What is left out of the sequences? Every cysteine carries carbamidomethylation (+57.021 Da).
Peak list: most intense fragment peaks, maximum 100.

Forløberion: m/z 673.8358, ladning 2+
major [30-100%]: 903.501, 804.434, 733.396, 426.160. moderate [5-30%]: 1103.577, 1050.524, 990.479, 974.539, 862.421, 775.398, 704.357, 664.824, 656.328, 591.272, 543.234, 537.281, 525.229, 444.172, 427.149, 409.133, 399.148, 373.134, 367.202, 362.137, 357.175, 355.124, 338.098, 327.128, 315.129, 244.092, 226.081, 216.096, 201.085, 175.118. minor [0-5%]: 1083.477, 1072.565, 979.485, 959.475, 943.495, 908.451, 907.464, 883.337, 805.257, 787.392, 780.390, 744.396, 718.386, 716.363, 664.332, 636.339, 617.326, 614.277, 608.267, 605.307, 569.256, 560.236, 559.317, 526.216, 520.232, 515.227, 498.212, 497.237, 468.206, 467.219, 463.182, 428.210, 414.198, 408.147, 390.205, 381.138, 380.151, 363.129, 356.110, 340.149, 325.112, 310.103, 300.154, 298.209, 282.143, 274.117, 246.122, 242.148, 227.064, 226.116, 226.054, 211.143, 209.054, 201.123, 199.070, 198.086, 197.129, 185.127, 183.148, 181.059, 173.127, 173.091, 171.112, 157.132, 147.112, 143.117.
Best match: ENEAVAPVFTNR
Estimated confidence: firm
Modified residues: none; Cleavages seen: 9 of 11; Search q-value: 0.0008; Observed mass: 1345.657 Da
Peak assignments:
y1	175.118
y3	390.205
y4	537.281
y5	636.339
y6	733.396
y6^2	367.202
y7	804.434
y8	903.501
y9	974.539
y10	1103.577
b2	244.092
b3	373.134
b4	444.172
b5	543.234
b6	614.277
y6-NH3	716.363
b2-H2O	226.081
b2-NH3	227.064
b3-H2O	355.124
b3-NH3	356.110
b4-H2O	426.160
b4-NH3	427.149
b5-H2O	525.229
b5-NH3	526.216
a2	216.096
precursor-H2O^2	664.824
internal-AV-CO	143.117
internal-AV	171.112
internal-EA-CO	173.091
internal-PV	197.129
internal-EA	201.085
internal-AVA	242.148
internal-EAV-H2O	282.143
internal-EAV	300.154
internal-NEA	315.129
internal-NEAV	414.198
Another precursor seems to contribute: QDLQSALAESER, charge 2, m/z 673.83; its peaks: b3 357.175, y4 520.232, y5 591.272, y6 704.357, y8 862.421, y9 990.479

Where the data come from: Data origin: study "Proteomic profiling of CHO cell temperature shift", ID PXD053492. This sample is of Cricetulus griseus origin. The study asks how lowering culture temperature changes the proteome of a monoclonal antibody-producing CHO-K1 cell line. Shake-flask cultures were grown at 37 °C, and after 48 h some flasks were shifted to 31 °C while the others stayed at 37 °C. Cells were sampled for label-free LC-MS/MS proteomics. Sample conditions: strain: CHO-K1 (monoclonal antibody producing); material: cells; medium: SFM-II; treatment: temperature shift to 31 °C. Proteins were digested with trypsin. The instrument in this experiment was Orbitrap Eclipse; ions were fragmented by HCD.